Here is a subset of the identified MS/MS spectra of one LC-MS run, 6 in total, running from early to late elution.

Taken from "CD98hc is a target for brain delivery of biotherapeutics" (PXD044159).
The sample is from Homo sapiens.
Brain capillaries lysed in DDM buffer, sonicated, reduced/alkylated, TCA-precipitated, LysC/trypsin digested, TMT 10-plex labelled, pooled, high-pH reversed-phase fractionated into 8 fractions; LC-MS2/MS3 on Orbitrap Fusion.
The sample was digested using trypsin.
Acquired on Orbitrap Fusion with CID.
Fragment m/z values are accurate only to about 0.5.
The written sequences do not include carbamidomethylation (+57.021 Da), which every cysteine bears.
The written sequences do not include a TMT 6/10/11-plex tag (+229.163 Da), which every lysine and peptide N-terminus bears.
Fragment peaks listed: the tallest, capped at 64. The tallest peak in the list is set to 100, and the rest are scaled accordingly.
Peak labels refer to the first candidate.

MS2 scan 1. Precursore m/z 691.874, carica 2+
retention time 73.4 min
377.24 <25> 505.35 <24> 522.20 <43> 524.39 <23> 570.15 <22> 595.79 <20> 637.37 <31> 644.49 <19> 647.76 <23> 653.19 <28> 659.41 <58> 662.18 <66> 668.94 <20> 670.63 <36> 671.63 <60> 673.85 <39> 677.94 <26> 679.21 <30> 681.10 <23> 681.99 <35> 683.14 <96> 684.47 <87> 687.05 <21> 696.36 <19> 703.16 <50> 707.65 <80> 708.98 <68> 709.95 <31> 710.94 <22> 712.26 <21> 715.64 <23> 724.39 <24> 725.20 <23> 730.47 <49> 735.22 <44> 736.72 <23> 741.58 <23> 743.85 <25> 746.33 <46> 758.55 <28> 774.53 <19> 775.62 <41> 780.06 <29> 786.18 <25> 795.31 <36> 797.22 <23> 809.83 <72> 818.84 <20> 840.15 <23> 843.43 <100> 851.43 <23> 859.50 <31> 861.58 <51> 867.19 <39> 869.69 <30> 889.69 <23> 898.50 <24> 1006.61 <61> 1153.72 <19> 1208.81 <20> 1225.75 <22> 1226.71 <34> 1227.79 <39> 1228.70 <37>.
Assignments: 522.20 is y4; 659.41 is y5 +H; 746.33 is y6 +S; 859.50 is y7 +L; 1006.61 is y8 +F; 377.24 is b1 +F; 524.39 is b2 +F; 637.37 is b3 +L; 724.39 is b4 +S; 861.58 is b5 +H; 1208.81 is b8 +PSY; 505.35 is y4-17; 683.14 is parent-18(2+)
Candidate: FFLSHPSYR [high, 85%]
Modifications: only the fixed ones
Theoretical neutral mass: 1381.7346 Da
Measured neutral mass: 1381.733 Da

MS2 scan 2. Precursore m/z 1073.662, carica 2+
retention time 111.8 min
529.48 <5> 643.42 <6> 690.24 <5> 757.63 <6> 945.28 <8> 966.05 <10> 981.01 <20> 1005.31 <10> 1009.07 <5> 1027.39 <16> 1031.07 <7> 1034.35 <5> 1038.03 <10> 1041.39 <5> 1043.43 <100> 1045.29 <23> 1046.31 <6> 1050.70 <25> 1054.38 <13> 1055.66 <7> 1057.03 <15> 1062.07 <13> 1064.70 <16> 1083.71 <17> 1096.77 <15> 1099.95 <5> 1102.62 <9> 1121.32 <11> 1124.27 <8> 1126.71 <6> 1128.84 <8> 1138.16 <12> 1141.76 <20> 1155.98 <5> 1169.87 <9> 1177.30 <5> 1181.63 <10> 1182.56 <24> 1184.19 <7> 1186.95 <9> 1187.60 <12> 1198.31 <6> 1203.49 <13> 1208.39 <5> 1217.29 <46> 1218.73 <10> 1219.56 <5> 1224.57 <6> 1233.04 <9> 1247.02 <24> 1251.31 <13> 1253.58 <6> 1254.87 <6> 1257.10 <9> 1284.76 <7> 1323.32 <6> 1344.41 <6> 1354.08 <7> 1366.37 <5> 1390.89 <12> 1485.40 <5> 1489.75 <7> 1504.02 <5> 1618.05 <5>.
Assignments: 1390.89 is y12; 1504.02 is y13 +L; 1618.05 is y14 +N; 529.48 is b3 +SLV; 643.42 is b4 +N; 1064.70 is parent-18(2+)
Candidate: SLVNLGGSKSISISVAR [high, 90%]
Modifications: only the fixed ones
Theoretical neutral mass: 2145.2887 Da
Measured neutral mass: 2145.309 Da

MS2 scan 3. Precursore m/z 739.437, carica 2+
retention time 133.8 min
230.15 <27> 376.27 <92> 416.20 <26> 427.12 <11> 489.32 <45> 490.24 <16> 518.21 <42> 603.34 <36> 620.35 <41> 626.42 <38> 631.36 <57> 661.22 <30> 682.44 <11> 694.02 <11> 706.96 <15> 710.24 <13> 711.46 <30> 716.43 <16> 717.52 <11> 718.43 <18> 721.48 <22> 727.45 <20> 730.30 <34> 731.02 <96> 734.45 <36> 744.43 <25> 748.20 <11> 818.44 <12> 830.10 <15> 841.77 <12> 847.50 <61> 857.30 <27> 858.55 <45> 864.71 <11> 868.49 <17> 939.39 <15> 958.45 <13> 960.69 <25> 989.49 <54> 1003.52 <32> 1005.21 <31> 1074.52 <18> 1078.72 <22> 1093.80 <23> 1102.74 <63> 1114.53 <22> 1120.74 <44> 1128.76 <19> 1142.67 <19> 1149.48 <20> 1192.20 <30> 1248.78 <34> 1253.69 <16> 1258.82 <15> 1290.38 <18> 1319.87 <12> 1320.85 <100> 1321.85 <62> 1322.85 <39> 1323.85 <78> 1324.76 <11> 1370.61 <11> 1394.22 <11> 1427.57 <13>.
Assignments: 376.27 is y1 +K; 489.32 is y2 +L; 620.35 is y3 +M; 734.45 is y4 +N; 847.50 is y5 +L; 960.69 is y6 +I; 1120.74 is y7 +C; 518.21 is b3 +GAC; 631.36 is b4 +I; 744.43 is b5 +L; 858.55 is b6 +N; 989.49 is b7 +M; 603.34 is y3-17 or a4; 716.43 is a5 or y4-18; 730.30 is parent-18(2+)
Candidate: GACILNMLK [very high, 99%]
Modifications: only the fixed ones
Theoretical neutral mass: 1476.8562 Da
Measured neutral mass: 1476.859 Da

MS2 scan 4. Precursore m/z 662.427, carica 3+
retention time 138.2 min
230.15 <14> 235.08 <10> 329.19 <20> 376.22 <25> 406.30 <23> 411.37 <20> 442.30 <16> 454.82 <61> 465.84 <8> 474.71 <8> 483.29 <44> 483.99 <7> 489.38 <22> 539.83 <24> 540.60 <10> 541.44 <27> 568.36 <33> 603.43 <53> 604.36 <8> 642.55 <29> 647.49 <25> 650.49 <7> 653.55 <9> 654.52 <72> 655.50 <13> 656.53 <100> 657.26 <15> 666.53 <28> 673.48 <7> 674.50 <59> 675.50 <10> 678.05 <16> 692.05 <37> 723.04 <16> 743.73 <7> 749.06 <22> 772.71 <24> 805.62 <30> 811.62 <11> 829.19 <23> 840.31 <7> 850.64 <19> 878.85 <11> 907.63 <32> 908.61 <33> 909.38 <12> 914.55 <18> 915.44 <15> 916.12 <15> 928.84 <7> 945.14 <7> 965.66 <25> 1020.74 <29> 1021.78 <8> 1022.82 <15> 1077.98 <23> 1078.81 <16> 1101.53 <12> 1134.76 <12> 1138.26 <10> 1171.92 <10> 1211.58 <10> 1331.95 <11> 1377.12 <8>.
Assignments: 376.22 is y1 +K; 489.38 is y2 +L; 603.43 is y3 +N; 674.50 is y4 +A; 811.62 is y5 +H; 406.30 is y5(2+); 908.61 is y6 +P; 965.66 is y7 +G; 483.29 is y7(2+); 539.83 is y8(2+) +I; 568.36 is y9(2+) +G; 1331.95 is y11 +PV; 666.53 is y11(2+); 723.04 is y12(2+) +I; 772.71 is y13(2+) +V; 829.19 is y14(2+) +I; 329.19 is b1 +V; 442.30 is b2 +I; 541.44 is b3 +V; 654.52 is b4 +I; 850.64 is b6 +PV; 907.63 is b7 +G; 1020.74 is b8 +I; 692.05 is b12(2+); 749.06 is b13(2+) +N; 805.62 is b14(2+) +L; 647.49 is b11-18(2+); 604.36 is y3+i; 655.50 is b4+i; 675.50 is y4+i; 1021.78 is b8+i
Candidate: VIVIPVGIGPHANLK [very high, 99%]
Modifications: only the fixed ones
Theoretical neutral mass: 1984.2603 Da
Measured neutral mass: 1984.259 Da

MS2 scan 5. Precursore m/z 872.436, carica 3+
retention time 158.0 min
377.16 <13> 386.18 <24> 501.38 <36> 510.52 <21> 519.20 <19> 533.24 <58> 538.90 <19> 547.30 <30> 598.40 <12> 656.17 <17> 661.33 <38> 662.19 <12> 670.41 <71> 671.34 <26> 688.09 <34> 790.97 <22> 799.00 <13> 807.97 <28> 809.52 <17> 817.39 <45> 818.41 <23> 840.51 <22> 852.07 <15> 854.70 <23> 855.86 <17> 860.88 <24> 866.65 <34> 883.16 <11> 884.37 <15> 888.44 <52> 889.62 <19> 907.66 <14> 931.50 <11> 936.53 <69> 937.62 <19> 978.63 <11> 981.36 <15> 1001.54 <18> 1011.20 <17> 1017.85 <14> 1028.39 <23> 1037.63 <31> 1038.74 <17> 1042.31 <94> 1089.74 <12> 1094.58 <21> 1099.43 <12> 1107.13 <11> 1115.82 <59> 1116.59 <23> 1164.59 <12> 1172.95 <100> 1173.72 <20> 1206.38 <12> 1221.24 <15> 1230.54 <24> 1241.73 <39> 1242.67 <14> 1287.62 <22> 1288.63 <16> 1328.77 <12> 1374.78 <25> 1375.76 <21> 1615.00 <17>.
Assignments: 386.18 is y3 +NPR; 533.24 is y4 +F; 670.41 is y5 +H; 817.39 is y6 +F; 888.44 is y7 +A; 1001.54 is y8 +I; 501.38 is y8(2+); 1116.59 is y9 +D; 1230.54 is y10 +N; 1287.62 is y11 +G; 1374.78 is y12 +S; 688.09 is y12(2+); 840.51 is y15(2+) +TGF; 377.16 is b1 +F; 547.30 is b3 +AV; 661.33 is b4 +N; 936.53 is b6 +FQ; 1037.63 is b7 +T; 1094.58 is b8 +G; 1241.73 is b9 +F; 1328.77 is b10 +S; 807.97 is b13(2+) +GND; 1042.31 is b17(2+); 1115.82 is b18(2+) +F; 1172.95 is b19(2+) +N; 1221.24 is b20(2+) +P; 799.00 is b13-18(2+); 866.65 is parent-18(3+); 662.19 is b4+i; 671.34 is y5+i; 818.41 is y6+i; 889.62 is y7+i; 937.62 is b6+i; 1038.74 is b7+i; 1242.67 is b9+i; 1288.63 is y11+i; 1375.76 is y12+i
Candidate: FAVNFQTGFSGNDIAFHFNPR [very high, 99%]
Modifications: only the fixed ones
Theoretical neutral mass: 2614.2920 Da
Measured neutral mass: 2614.286 Da

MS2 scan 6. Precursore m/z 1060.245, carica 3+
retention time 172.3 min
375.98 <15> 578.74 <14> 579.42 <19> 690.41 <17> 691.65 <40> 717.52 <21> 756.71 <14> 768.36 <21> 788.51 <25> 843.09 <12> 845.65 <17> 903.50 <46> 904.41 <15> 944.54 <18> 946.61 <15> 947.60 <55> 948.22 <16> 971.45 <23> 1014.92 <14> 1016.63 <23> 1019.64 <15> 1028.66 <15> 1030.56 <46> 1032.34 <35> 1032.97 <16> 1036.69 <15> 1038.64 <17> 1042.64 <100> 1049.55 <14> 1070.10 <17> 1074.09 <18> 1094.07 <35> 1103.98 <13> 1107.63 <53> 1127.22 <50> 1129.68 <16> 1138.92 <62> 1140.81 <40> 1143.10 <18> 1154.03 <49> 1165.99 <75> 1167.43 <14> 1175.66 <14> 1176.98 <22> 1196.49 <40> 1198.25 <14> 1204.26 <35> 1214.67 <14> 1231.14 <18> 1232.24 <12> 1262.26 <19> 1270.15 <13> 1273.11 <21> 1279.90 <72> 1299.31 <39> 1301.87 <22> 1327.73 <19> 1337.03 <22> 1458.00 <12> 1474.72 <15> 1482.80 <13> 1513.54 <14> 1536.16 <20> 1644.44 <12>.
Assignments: 1301.87 is y10; 1196.49 is y21(2+); 788.51 is b4; 903.50 is b5 +D; 1049.55 is b17(2+); 1231.14 is b20(2+) +HIL; 1129.68 is y20-18(2+); 1138.92 is y20(2+) or y9; 904.41 is b5+i
Candidate: FTFYDGPPFATGLPHYGHILAGTIK [high, 90%]
Modifications: only the fixed ones
Theoretical neutral mass: 3177.7057 Da
Measured neutral mass: 3177.713 Da